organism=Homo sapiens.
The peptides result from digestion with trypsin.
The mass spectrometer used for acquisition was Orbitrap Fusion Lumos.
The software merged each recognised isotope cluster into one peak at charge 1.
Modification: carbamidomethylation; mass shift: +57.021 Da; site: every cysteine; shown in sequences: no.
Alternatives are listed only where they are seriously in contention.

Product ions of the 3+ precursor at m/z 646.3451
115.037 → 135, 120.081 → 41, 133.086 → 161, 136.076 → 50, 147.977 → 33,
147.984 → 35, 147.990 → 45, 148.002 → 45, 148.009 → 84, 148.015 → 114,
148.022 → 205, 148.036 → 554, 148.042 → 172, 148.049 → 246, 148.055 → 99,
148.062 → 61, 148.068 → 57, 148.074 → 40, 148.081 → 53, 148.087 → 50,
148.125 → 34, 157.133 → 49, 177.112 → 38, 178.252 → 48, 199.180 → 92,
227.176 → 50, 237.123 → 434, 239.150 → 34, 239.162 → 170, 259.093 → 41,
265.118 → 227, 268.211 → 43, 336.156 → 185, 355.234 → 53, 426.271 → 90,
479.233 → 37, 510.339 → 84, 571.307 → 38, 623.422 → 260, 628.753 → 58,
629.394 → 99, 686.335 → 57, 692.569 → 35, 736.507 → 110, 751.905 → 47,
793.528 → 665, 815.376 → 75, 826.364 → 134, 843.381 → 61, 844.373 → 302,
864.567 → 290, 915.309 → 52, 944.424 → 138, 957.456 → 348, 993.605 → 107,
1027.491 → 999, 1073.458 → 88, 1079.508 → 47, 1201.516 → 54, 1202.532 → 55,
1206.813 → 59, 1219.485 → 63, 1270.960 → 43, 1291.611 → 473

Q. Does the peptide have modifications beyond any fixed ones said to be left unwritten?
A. Yes, record a heavy SILAC label on K17.

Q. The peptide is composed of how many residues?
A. It contains 17 residues.

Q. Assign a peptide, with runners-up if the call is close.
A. LLQTDDEEEAGLLELLK(+8)
Confidence: almost certain

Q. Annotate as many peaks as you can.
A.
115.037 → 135 none, 120.081 → 41 none, 133.086 → 161 none, 136.076 → 50 none, 147.977 → 33 none,
147.984 → 35 none, 147.990 → 45 none, 148.002 → 45 none, 148.009 → 84 none, 148.015 → 114 none,
148.022 → 205 none, 148.036 → 554 none, 148.042 → 172 none, 148.049 → 246 none, 148.055 → 99 none,
148.062 → 61 none, 148.068 → 57 none, 148.074 → 40 none, 148.081 → 53 none, 148.087 → 50 none,
148.125 → 34 none, 157.133 → 49 none, 177.112 → 38 none, 178.252 → 48 none, 199.180 → 92 a2,
227.176 → 50 b2, 237.123 → 434 none, 239.150 → 34 none, 239.162 → 170 none, 259.093 → 41 none,
265.118 → 227 none, 268.211 → 43 y2, 336.156 → 185 none, 355.234 → 53 b3, 426.271 → 90 none,
479.233 → 37 none, 510.339 → 84 y4, 571.307 → 38 b5, 623.422 → 260 y5, 628.753 → 58 none,
629.394 → 99 none, 686.335 → 57 b6, 692.569 → 35 none, 736.507 → 110 y6, 751.905 → 47 none,
793.528 → 665 y7, 815.376 → 75 b7, 826.364 → 134 none, 843.381 → 61 none, 844.373 → 302 none,
864.567 → 290 y8, 915.309 → 52 none, 944.424 → 138 b8, 957.456 → 348 none, 993.605 → 107 y9,
1027.491 → 999 none, 1073.458 → 88 b9, 1079.508 → 47 none, 1201.516 → 54 b11, 1202.532 → 55 none,
1206.813 → 59 none, 1219.485 → 63 none, 1270.960 → 43 none, 1291.611 → 473 none

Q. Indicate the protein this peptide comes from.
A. Exportin-2 (CSE1L, P55060), residues 252 to 268.